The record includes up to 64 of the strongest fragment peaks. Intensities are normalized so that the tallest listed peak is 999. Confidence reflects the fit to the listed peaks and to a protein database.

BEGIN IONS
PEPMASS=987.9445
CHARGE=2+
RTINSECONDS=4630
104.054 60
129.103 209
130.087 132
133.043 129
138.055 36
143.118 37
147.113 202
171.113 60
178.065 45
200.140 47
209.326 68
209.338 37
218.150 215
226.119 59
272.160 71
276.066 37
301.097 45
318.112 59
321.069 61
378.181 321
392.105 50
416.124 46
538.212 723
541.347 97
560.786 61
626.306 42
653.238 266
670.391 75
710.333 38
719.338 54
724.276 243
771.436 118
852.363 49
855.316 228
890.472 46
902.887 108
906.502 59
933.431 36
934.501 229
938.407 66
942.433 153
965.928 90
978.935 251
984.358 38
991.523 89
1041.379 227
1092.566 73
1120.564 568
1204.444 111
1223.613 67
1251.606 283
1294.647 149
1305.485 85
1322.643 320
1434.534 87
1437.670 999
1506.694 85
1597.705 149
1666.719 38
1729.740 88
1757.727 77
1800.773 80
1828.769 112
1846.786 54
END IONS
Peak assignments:
m/z 147.11: y1 +K
m/z 218.15: y2 +A
m/z 378.18: y3 +C[Carbamidomethyl]
m/z 538.21: y4 +C[Carbamidomethyl]
m/z 653.24: y5 +D
m/z 724.28: y6 +A
m/z 855.32: y7 +M
m/z 984.36: y8 +E
m/z 1041.38: y9 +G
m/z 1204.44: y10 +Y
m/z 1305.49: y11 +T
m/z 1434.53: y12 +E
m/z 852.36: y14^2 +LR
m/z 902.89: y15^2 +T
m/z 938.41: y16^2 +A
m/z 171.11: b2 +VA
m/z 272.16: b3 +T
m/z 541.35: b5 +LR
m/z 670.39: b6 +E
m/z 771.44: b7 +T
m/z 934.50: b8 +Y
m/z 991.52: b9 +G
m/z 1120.56: b10 +E
m/z 560.79: b10^2
m/z 1251.61: b11 +M
m/z 626.31: b11^2
m/z 1322.64: b12 +A
m/z 1437.67: b13 +D
m/z 719.34: b13^2
m/z 1597.71: b14 +C[Carbamidomethyl]
m/z 1757.73: b15 +C[Carbamidomethyl]
m/z 1828.77: b16 +A
m/z 129.10: y1-H2O
m/z 130.09: y1-NH3
m/z 200.14: y2-H2O
m/z 710.33: b13-H2O^2
m/z 143.12: a2
m/z 906.50: a8
m/z 1092.57: a10
m/z 1223.61: a11
m/z 1294.65: a12
m/z 1729.74: a15
m/z 1800.77: a16
m/z 978.94: parent-H2O^2
m/z 276.07: int. DC[Carbamidomethyl]
m/z 318.11: int. GEM
m/z 321.07: int. C[Carbamidomethyl]C[Carbamidomethyl]
m/z 392.11: int. C[Carbamidomethyl]C[Carbamidomethyl]A
m/z 104.05: imm M
m/z 133.04: imm C(cam)
Peptide matches:
1) VATLRETYGEMADC[Carbamidomethyl]C[Carbamidomethyl]AK	0.99
Modified residues: carbamidomethylation on C14 and carbamidomethylation on C15
Elemental formula: C80H131N23O29S3
Calculated monoisotopic mass: 1973.8645 Da
Intensity explained: 91%
Bonds covered: 15 of 16
Source protein: Albumin (ALB, P02768)
Location: 101-117
Measured neutral mass: 1973.874 Da

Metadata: The sample analysed here came from Homo sapiens. Sample conditions: material: stimulated saliva; extract: LysC and trypsin digest; method: nano-LC C18 reversed phase, Q Exactive HF, top12 DDA HCD. Fragmentation type: HCD.